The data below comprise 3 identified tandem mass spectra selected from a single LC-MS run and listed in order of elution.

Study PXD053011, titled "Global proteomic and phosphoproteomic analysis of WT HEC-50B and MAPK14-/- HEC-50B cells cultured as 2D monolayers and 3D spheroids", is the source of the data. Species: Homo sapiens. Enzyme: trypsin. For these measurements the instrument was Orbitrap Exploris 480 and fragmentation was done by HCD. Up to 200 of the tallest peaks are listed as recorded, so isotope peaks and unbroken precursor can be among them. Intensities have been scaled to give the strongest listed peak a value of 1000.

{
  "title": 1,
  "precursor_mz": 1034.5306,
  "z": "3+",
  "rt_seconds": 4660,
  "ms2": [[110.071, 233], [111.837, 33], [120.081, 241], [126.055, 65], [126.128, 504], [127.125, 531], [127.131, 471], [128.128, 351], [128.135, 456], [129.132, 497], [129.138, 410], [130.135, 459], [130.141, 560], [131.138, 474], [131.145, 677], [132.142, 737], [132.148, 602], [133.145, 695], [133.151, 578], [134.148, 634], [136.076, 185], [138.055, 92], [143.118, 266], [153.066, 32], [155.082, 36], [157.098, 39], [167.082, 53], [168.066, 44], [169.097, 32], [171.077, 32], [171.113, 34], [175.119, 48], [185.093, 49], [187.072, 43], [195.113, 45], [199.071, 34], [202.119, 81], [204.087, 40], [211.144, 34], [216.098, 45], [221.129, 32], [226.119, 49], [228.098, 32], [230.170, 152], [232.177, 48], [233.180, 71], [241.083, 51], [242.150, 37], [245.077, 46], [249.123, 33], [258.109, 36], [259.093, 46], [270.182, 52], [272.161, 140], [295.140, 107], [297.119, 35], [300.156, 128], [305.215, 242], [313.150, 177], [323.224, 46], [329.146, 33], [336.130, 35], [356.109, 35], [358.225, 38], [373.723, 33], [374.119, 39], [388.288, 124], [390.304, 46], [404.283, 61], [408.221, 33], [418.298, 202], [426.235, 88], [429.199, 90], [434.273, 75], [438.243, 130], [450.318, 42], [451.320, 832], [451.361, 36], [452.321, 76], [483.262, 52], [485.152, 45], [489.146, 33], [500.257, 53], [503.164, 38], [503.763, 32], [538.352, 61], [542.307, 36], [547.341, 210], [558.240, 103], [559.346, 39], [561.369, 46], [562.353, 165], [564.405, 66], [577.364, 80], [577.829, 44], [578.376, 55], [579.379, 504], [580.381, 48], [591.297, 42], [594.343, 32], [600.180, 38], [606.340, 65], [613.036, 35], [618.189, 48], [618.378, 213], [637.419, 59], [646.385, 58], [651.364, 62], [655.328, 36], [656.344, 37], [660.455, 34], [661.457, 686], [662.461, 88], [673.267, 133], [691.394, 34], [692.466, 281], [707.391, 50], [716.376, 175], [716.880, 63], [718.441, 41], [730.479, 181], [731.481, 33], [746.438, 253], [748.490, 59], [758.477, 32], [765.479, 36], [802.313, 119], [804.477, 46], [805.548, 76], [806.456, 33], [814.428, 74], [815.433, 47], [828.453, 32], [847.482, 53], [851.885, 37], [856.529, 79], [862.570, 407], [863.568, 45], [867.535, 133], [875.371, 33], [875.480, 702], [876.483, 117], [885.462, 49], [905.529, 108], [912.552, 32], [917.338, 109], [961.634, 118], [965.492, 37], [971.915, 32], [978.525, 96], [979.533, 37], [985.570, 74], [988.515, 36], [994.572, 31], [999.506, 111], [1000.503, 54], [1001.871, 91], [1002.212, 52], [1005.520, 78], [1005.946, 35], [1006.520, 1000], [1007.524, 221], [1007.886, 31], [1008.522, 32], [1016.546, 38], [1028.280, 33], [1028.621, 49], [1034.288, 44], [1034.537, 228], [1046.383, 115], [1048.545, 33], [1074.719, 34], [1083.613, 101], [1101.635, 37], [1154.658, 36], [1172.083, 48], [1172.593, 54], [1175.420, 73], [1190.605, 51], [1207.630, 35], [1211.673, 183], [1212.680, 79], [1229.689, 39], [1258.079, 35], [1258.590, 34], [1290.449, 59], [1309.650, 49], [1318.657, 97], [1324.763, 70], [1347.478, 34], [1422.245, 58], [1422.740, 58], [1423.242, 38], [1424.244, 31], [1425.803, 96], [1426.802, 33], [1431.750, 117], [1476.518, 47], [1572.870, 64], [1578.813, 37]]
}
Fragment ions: 451.320: y1 +K(tmtpro), 564.405: y2 +L, 661.457: y3 +P, 828.453: y4 +S(ph), 483.262: y5^2 +H, 591.297: y7^2 +SE, 1309.650: y9 +GA, 655.328: y9^2, 1048.545: y16^2, 418.298: b1 +(tmtpro)-L, 547.341: b2 +E, 618.378: b3 +A, 746.438: b4 +Q, 875.480: b5 +E, 1006.520: b6 +M, 1190.605: b8 +PS, 1318.657: b9 +Q, 1431.750: b10 +L, 1578.813: b11 +F, 730.479: y4-98, 867.535: y5-98, 434.273: y5-98^2, 1083.613: y7-98, 542.307: y7-98^2, 1154.658: y8-98, 577.829: y8-98^2, 1211.673: y9-98, 606.340: y9-98^2, 1324.763: y10-98, 1425.803: y11-98, 1572.870: y12-98, 988.515: b6-18, 1172.083: b19-98^2, 390.304: a1, 718.441: a4, 847.482: a5, 978.525: a6, 1001.871: prec-98^3, 1034.537: prec^3, 143.118: LG-28 internal, 157.098: PS-28 internal, 167.082: PS-18 internal, 171.113: LG internal, 185.093: PS internal, 211.144: PL internal, 216.098: SQ internal, 221.129: FT-28 internal, 242.150: QL internal, 249.123: FT internal, 258.109: QE internal, 272.161: TLG internal, 295.140: PSQ-18 internal, 313.150: PSQ internal, 329.146: EAQ internal, 426.235: PSQL internal, 110.071: Imm-H, 120.081: Imm-F, 305.215: tag ion, 126.128: reporter ion, 127.125: reporter ion, 127.131: reporter ion, 128.128: reporter ion, 128.135: reporter ion, 129.132: reporter ion, 129.138: reporter ion, 130.135: reporter ion, 130.141: reporter ion, 131.138: reporter ion, 131.145: reporter ion, 132.142: reporter ion, 132.148: reporter ion, 133.145: reporter ion, 133.151: reporter ion, 134.148: reporter ion, 452.321: y1 13C, 662.461: y3 13C, 731.481: y4-98 13C, 876.483: b5 13C, 979.533: a6 13C, 1002.212: prec-98^3 13C, 1007.524: b6 13C, 1008.522: b6 13C2, 1172.593: b19-98^2 13C, 1212.680: y9-98 13C, 1426.802: y11-98 13C
Likeliest peptide: (tmtpro)-LEAQEMPSQLFTLGASEHS(ph)PLK(tmtpro)
Confidence: 99%
Alternatives: nothing close

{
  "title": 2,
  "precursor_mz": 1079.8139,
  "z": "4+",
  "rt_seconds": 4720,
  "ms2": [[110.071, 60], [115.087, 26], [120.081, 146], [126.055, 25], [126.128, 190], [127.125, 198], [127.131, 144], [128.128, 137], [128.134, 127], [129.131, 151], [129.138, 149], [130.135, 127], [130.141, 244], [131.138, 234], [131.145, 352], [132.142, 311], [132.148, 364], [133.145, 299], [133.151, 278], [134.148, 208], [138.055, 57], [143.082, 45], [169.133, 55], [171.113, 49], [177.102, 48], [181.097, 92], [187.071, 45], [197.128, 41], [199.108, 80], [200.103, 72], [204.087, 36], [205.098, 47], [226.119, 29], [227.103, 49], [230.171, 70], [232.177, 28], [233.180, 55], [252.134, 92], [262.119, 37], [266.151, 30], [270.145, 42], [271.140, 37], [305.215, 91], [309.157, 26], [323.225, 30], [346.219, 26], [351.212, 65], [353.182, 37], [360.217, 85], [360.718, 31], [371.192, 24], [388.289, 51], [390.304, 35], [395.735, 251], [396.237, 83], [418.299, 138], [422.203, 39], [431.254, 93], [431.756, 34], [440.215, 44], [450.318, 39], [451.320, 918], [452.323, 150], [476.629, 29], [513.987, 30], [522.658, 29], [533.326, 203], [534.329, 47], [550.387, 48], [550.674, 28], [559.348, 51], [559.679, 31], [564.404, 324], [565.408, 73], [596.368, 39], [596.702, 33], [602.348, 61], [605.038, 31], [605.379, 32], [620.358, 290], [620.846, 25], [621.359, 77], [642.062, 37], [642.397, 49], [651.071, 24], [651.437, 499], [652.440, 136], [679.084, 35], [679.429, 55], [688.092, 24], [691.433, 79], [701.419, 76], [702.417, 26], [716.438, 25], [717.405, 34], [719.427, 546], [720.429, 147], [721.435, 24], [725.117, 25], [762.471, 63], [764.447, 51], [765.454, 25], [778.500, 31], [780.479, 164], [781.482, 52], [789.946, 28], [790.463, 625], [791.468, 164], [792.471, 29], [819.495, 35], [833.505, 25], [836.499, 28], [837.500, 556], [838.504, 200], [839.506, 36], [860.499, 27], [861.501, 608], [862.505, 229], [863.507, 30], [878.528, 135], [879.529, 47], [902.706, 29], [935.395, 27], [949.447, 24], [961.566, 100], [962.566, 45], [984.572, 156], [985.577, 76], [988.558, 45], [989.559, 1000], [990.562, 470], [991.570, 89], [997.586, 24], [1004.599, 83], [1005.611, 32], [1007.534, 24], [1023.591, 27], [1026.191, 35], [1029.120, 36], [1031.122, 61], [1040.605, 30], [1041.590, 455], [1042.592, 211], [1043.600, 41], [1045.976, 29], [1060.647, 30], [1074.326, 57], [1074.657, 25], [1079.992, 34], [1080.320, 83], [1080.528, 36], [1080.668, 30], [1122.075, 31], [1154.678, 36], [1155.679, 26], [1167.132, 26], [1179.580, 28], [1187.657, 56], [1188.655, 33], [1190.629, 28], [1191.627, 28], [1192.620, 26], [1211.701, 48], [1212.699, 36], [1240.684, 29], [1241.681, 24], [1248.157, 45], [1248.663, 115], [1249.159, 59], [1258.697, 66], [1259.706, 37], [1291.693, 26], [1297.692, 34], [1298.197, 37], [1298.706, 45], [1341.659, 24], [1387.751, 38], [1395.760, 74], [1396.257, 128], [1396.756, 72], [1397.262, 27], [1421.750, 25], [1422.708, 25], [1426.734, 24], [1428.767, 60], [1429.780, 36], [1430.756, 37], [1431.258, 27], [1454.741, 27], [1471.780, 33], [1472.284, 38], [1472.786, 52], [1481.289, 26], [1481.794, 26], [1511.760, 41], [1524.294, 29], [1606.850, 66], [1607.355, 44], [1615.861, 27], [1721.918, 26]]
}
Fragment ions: 451.320: y1 +K(tmtpro), 564.404: y2 +L, 651.437: y3 +S, 780.479: y4 +E, 837.500: y5 +G, 984.572: y6 +F, 1041.590: y7 +G, 1154.678: y8 +I, 1211.701: y9 +G, 1248.157: y21^2, 1297.692: y22^2 +V, 1395.760: y24^2 +PV, 418.299: b1 +(tmtpro)-I, 533.326: b2 +D, 620.358: b3 +S, 719.427: b4 +V, 790.463: b5 +A, 861.501: b6 +A, 989.559: b7 +Q, 1187.657: b9 +PT, 1258.697: b10 +A, 762.471: y4-18, 819.495: y5-18, 602.348: b3-18, 701.419: b4-18, 1240.684: b10-18, 1428.767: b12-98, 390.304: a1, 691.433: a4, 833.505: a6, 961.566: a7, 115.087: AA-28 internal, 143.082: AA internal, 169.133: PV-28 internal, 171.113: VA internal, 177.102: GF-28 internal, 181.097: PT-18 internal, 187.071: GE internal, 197.128: PV internal, 199.108: PT internal, 200.103: AQ internal, 205.098: GF internal, 226.119: QP internal, 252.134: PTA-18 internal, 262.119: GFG internal, 270.145: PTA internal, 271.140: AAQ internal, 371.192: PTAT internal, 120.081: Imm-F, 305.215: tag ion, 126.128: reporter ion, 127.125: reporter ion, 127.131: reporter ion, 128.128: reporter ion, 128.134: reporter ion, 129.131: reporter ion, 129.138: reporter ion, 130.135: reporter ion, 130.141: reporter ion, 131.138: reporter ion, 131.145: reporter ion, 132.142: reporter ion, 132.148: reporter ion, 133.145: reporter ion, 133.151: reporter ion, 134.148: reporter ion, 452.323: y1 13C, 534.329: b2 13C, 565.408: y2 13C, 621.359: b3 13C, 652.440: y3 13C, 702.417: b4-18 13C, 720.429: b4 13C, 721.435: b4 13C2, 781.482: y4 13C, 791.468: b5 13C, 792.471: b5 13C2, 838.504: y5 13C, 839.506: y5 13C2, 862.505: b6 13C, 863.507: b6 13C2, 962.566: a7 13C, 985.577: y6 13C, 990.562: b7 13C, 991.570: b7 13C2, 1042.592: y7 13C, 1043.600: y7 13C2, 1155.679: y8 13C, 1188.655: b9 13C, 1212.699: y9 13C, 1241.681: b10-18 13C, 1248.663: y21^2 13C, 1249.159: y21^2 13C2, 1259.706: b10 13C, 1298.197: y22^2 13C, 1298.706: y22^2 13C2, 1396.257: y24^2 13C, 1396.756: y24^2 13C2, 1397.262: y24^2 13C3, 1429.780: b12-98 13C
Likeliest peptide: (tmtpro)-IDSVAAQPTATS(ph)PVVYTRPAISSFSSSGIGFGESLK(tmtpro)
Confidence: 90%
Alternatives: (tmtpro)-IDSVAAQPTAT(ph)SPVVYTRPAISSFSSSGIGFGESLK(tmtpro) (confidence 5%)
Localization is not certain.

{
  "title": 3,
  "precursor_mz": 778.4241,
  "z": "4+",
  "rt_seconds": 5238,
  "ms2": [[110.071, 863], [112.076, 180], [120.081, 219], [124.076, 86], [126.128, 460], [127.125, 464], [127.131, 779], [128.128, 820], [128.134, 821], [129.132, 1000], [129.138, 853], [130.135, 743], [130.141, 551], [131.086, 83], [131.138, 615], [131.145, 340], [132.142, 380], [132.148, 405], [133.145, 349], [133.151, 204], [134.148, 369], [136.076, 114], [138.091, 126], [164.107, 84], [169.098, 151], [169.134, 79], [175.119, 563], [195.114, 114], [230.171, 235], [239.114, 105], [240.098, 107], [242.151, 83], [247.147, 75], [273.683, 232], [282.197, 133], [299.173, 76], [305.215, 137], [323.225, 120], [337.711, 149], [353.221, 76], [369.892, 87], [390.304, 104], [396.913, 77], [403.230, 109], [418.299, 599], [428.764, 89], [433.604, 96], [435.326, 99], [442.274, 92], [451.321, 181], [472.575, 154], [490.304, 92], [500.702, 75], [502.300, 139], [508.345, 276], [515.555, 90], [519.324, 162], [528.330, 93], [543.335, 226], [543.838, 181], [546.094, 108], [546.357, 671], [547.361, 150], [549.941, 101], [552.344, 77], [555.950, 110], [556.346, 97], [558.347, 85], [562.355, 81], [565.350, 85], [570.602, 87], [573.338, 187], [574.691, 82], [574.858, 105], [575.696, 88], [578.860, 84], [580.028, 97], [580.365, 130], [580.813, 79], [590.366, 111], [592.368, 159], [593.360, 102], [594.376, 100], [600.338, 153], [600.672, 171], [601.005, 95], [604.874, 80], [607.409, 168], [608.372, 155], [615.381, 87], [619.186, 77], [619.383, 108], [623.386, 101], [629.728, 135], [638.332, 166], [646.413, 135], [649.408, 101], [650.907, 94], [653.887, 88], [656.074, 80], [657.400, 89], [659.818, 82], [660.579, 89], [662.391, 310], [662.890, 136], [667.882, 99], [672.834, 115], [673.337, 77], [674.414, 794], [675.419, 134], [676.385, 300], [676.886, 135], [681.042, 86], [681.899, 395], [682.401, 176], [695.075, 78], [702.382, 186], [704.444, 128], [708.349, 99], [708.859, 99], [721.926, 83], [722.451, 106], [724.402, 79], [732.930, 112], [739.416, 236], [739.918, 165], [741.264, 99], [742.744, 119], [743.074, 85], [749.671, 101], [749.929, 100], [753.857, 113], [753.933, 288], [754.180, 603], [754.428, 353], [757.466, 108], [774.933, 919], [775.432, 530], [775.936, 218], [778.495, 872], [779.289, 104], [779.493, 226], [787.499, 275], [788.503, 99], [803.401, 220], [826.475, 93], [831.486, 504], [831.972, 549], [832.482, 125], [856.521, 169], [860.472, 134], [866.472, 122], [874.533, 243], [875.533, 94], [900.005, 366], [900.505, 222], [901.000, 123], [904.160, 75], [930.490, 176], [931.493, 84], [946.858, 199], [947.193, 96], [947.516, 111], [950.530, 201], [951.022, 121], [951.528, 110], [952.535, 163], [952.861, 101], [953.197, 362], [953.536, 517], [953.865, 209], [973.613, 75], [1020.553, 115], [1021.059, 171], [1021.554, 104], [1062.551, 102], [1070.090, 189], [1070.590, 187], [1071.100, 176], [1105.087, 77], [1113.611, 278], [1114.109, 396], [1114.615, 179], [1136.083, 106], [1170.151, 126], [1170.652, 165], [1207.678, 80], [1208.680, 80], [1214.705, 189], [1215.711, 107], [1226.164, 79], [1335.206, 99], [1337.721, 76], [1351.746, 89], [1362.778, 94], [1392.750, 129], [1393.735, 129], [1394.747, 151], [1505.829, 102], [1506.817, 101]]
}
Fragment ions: 175.119: y1 +R, 403.230: y3 +LD, 502.300: y4 +V, 573.338: y5 +A, 702.382: y6 +E, 930.490: y8 +VE, 1362.778: y9 +K(tmtpro), 681.899: y9^2, 739.416: y10^2 +D, 774.933: y11^2 +A, 900.005: y13^2 +HL, 600.338: y13^3, 950.530: y14^2 +T, 418.299: b1 +(tmtpro)-L, 546.357: b2 +Q, 674.414: b3 +Q, 787.499: b4 +L, 874.533: b5 +S, 1020.553: y16-98^2, 1070.090: y17-98^2, 1113.611: y18-98^2, 1170.151: y19-98^2, 856.521: b5-18, 1214.705: b9-98, 676.385: b10-98^2, 732.930: b11-98^2, 390.304: a1, 753.933: prec-98^4, 239.114: TH internal, 242.151: QL internal, 110.071: Imm-H, 305.215: tag ion, 126.128: reporter ion, 127.125: reporter ion, 127.131: reporter ion, 128.128: reporter ion, 128.134: reporter ion, 129.132: reporter ion, 129.138: reporter ion, 130.135: reporter ion, 130.141: reporter ion, 131.138: reporter ion, 131.145: reporter ion, 132.142: reporter ion, 132.148: reporter ion, 133.145: reporter ion, 133.151: reporter ion, 134.148: reporter ion, 547.361: b2 13C, 600.672: y13^3 13C, 601.005: y13^3 13C2, 675.419: b3 13C, 676.886: b10-98^2 13C, 682.401: y9^2 13C, 739.918: y10^2 13C, 754.180: prec-98^4 13C, 754.428: prec-98^4 13C2, 775.432: y11^2 13C, 775.936: y11^2 13C2, 788.503: b4 13C, 875.533: b5 13C, 900.505: y13^2 13C, 901.000: y13^2 13C2, 931.493: y8 13C, 1021.059: y16-98^2 13C, 1021.554: y16-98^2 13C2, 1070.590: y17-98^2 13C, 1071.100: y17-98^2 13C2, 1114.109: y18-98^2 13C, 1114.615: y18-98^2 13C2, 1170.652: y19-98^2 13C, 1215.711: b9-98 13C
Likeliest peptide: (tmtpro)-LQQLSVS(ph)ATHLADK(tmtpro)VEEAVLDR
Confidence: 95%
Alternatives: nothing close